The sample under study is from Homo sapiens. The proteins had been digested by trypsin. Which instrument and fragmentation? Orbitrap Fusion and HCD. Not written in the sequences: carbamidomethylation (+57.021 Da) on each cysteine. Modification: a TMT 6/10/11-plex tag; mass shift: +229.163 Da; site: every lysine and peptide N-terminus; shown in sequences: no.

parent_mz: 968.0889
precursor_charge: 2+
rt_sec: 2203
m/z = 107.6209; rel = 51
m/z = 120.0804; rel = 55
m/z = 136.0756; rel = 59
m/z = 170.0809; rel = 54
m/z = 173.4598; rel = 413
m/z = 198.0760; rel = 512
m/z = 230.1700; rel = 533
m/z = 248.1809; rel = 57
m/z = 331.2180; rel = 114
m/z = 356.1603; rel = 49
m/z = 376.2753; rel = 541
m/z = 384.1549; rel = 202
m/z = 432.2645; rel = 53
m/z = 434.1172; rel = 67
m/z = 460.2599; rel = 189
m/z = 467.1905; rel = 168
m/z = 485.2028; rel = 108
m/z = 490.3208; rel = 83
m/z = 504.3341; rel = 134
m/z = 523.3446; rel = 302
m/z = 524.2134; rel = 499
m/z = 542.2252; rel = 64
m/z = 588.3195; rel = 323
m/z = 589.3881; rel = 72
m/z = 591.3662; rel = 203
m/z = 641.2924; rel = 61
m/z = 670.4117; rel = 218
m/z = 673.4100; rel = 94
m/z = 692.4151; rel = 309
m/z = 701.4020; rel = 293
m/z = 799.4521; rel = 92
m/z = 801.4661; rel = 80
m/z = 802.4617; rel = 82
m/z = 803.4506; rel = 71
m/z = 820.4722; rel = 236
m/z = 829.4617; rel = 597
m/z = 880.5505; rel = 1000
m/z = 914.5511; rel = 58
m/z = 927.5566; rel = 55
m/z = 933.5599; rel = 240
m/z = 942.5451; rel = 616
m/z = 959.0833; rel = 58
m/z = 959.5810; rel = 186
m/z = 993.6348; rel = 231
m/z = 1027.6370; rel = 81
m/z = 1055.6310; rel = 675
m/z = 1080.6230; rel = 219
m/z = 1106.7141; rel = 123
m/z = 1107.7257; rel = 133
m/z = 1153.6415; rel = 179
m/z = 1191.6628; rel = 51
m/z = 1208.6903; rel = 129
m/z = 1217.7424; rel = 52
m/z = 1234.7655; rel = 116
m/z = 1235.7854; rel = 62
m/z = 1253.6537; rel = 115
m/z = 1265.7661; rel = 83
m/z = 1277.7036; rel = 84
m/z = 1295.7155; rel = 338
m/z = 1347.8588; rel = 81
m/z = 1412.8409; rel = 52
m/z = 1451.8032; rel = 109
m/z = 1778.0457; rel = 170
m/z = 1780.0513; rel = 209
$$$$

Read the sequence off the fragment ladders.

The 2+ precursor ion, m/z 968.0889, has neutral mass 1934.163 Da.

y series | from C-terminus | start H2O + H+ (19.018):
y1 376.2753: +357.2575 = K(+229.16)
y2 523.3446: +147.0693 = F
y3 670.4117: +147.0671 = F
y5 880.5505: +210.1388 = a gap, perhaps L/I + P
y6 993.6348: +113.0843 = L/I
y7 1106.7141: +113.0793 = L/I
y8 1234.7655: +128.0514 = Q
y9 1347.8588: +113.0933 = L/I
MH+ - last y ion: 587.31 = residues not identified by this step

Start at 1.007 (a proton) and follow the b series from the N-terminus:
b1 331.2180: +330.2107 = T with the terminal +229.16
b2 460.2599: +129.0419 = E
b3 588.3195: +128.0596 = Q
b4 701.4020: +113.0825 = L/I
b5 829.4617: +128.0597 = Q
b6 942.5451: +113.0834 = L/I
b7 1055.6310: +113.0859 = L/I
b9 1265.7661: +210.1351 = a gap, perhaps L/I + P
b10 1412.8409: +147.0748 = F
MH+ minus water minus the last b ion: 504.32 = a gap, perhaps F + K(+229.16)

So far the sequence reads TEQLQLL[gap 210.1351]FFK, with masses in place of the unread parts. Read L as L or I.

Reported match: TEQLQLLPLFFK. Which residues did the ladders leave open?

210.1351: PL, 210.137 by calculation
Peptide mass: 1934.165 Da (calculated).

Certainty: 0.99
Annotated peaks: 120.0804 imm(F); 230.1700 cleaved tag; 331.2180 b1; 376.2753 y1; 432.2645 a2; 460.2599 b2; 523.3446 y2; 588.3195 b3; 670.4117 y3; 673.4100 a4; 701.4020 b4; 801.4661 a5; 829.4617 b5; 880.5505 y5; 914.5511 a6; 942.5451 b6; 959.0833 precursor-H2O 2+; 959.5810 precursor-NH3 2+; 993.6348 y6; 1027.6370 a7; 1055.6310 b7; 1106.7141 y7; 1107.7257 y7 13C; 1217.7424 y8-NH3; 1234.7655 y8; 1265.7661 b9; 1347.8588 y9; 1412.8409 b10